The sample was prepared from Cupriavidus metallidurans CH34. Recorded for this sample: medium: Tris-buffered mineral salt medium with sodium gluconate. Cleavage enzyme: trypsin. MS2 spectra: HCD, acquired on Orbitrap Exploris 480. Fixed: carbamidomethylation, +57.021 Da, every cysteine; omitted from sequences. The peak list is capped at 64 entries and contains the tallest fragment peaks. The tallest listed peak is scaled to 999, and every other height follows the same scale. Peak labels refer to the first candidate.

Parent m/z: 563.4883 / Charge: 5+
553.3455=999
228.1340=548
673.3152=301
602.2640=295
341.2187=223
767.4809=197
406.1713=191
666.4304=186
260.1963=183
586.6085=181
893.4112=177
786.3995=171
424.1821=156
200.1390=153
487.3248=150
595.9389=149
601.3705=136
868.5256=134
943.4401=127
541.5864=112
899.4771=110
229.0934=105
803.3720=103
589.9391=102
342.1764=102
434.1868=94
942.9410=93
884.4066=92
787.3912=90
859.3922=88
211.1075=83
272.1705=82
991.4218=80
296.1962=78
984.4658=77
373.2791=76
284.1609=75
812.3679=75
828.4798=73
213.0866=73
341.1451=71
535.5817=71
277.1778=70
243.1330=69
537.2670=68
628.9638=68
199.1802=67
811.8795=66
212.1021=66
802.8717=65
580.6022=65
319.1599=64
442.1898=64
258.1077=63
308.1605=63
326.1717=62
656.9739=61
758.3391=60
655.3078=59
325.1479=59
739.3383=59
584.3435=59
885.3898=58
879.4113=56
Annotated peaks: 341.2187 is internal NLI, 260.1963 is y2, 893.4112 is b14++, 487.3248 is y4, 595.9389 is b14+++, 601.3705 is y5, 943.4401 is b15++ isotope, 541.5864 is b13+++, 803.3720 is b13-NH3++, 342.1764 is internal NLN, 942.9410 is b15++, 884.4066 is b14-H2O++, 991.4218 is b8, 984.4658 is b16-H2O++, 373.2791 is y3, 828.4798 is y7, 213.0866 is b2, 628.9638 is b15+++, 811.8795 is b13++, 802.8717 is b13-H2O++, 308.1605 is b3-H2O, 326.1717 is b3, 739.3383 is b6, 584.3435 is y5-NH3
Possible peptides:
1. [-18.0106]-ETLEFHHDKHHQTYVTNLNNLIK (confidence 65%)
Measured neutral mass: 2812.405 Da